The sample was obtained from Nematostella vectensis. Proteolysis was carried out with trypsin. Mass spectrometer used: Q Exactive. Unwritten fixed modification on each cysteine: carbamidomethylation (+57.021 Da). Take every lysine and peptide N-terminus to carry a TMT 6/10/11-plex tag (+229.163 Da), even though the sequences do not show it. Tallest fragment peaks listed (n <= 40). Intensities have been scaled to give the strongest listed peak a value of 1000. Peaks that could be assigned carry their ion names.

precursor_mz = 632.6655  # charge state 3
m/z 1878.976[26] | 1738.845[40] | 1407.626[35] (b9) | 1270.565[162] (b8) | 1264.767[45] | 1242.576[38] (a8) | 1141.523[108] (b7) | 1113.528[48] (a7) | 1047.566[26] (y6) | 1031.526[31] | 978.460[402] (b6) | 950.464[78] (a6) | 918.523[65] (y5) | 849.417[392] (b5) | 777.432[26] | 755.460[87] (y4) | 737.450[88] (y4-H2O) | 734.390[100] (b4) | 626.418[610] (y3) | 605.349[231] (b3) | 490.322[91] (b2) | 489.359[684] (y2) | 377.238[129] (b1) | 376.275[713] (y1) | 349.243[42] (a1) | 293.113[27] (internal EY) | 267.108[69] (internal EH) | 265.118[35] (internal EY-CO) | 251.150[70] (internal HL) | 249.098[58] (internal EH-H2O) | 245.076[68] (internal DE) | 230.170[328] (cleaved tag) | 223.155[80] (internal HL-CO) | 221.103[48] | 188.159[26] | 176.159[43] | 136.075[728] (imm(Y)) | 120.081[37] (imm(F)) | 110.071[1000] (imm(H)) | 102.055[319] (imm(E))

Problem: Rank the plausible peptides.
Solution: FIDEDEYEHLK
Est. probability: 99%